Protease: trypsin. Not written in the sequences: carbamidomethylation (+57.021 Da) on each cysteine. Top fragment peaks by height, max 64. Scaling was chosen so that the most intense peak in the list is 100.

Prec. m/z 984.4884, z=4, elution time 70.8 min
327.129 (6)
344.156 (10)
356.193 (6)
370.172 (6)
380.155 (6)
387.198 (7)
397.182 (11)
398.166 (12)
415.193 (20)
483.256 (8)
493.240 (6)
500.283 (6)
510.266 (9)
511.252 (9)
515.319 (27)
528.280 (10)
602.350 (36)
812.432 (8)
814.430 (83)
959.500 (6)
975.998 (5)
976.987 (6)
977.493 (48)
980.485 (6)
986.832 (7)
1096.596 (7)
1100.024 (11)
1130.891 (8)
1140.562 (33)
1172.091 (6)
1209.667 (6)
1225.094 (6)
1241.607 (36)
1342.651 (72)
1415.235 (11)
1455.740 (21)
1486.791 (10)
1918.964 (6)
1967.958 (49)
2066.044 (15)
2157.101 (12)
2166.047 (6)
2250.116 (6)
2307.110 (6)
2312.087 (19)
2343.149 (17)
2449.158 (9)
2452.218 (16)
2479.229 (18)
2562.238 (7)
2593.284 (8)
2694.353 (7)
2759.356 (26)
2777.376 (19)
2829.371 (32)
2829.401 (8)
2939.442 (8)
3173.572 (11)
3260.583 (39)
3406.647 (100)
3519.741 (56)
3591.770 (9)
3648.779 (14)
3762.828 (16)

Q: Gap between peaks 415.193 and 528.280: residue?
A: The observed gap, 113.087, agrees with the residue mass of leucine or isoleucine (L/I), 113.084.

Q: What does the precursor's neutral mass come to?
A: It comes to 3933.924 Da, via (m/z − 1.00728) × 4.

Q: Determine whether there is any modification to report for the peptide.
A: No modification to report.

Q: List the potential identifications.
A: ATNGAIFSTDKPGLLHLGFTDEGHLTTYYPDSPGITK [probable]

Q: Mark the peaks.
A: 814.430: y8, 1342.651: y12, 977.493: y9, 3260.583: y30, 602.350: y6, 1241.607: y11, 1140.562: y10, 515.319: y5, 1455.740: y13, 415.193: b5, 2777.376: b27-H2O, 2312.087: y21, 2343.149: b23, 3762.828: y35, 3648.779: y34, 398.166: b5-NH3, 2157.101: b21, 397.182: b5-H2O, 1100.024: y20++, 3173.572: y29, 1415.235: y26++, 344.156: b4, 1486.791: b15, 528.280: b6, 510.266: b6-H2O, 2449.158: y22, 511.252: b6-NH3, 3591.770: y33, 812.432: b16++, 2593.284: b25, 2829.401: y26, 2939.442: y27-H2O, 2562.238: y23, 986.832: b28+++, 2694.353: b26, 387.198: a5, 1172.091: b23++, 500.283: a6, 1225.094: y22++, 356.193: int NGAI, 959.500: y9-H2O, 327.129: b4-NH3

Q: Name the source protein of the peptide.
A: Dipeptidyl peptidase 3 (SMACR_04358, A0A8S9A2N1), residues 205 to 241.

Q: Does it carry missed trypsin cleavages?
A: The peptide contains none.

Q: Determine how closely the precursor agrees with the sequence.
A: The calculated value is m/z 984.4929, and the resulting error is -4.6 ppm.